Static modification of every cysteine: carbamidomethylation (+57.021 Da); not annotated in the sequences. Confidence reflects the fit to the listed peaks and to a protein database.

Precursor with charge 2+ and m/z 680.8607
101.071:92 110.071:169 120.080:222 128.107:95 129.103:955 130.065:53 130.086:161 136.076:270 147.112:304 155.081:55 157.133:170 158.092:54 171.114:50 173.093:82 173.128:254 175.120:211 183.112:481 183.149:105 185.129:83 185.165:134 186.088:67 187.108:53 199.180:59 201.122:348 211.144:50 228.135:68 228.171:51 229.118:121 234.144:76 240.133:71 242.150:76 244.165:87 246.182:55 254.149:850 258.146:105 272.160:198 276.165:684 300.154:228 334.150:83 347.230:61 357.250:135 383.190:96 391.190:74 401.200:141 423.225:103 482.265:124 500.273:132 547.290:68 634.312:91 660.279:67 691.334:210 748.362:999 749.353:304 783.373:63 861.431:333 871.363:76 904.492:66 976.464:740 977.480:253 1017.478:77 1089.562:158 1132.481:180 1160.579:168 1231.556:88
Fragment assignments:
175.12: y1
276.17: y2
391.19: y3
547.29: y5
634.31: y6
691.33: y7
748.36: y8
861.43: y9
976.46: y10
1089.56: y11
1160.58: y12
201.12: b2
272.16: b3
500.27: b5
158.09: y1-NH3
183.11: b2-H2O
254.15: b3-H2O
482.27: b5-H2O
173.13: a2
244.17: a3
155.08: internal-TA-H2O
157.13: internal-AI-CO
171.11: internal-LG
173.09: internal-TA
185.13: internal-AI
228.14: internal-LGG
229.12: internal-ID
300.15: internal-AID
401.20: internal-TAID
Leading candidate: VTAIDLGGSGVDTR
Certainty: 99%
Mods: none | Chemical formula: C56H97N17O22 | Theoretical neutral mass: 1359.6994 Da | Mass error: +5.5 ppm | Explained intensity: 60% | Backbone bonds with an ion: 11 of 13 | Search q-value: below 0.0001 | Measured neutral mass: 1359.707 Da | Residues the ladder does not order: V1-T2, G10-V11

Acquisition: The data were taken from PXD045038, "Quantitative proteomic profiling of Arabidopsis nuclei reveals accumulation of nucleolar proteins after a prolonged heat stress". The sample material stems from Arabidopsis thaliana. Protein digestion was performed with trypsin. The measurements were made on Q Exactive Plus.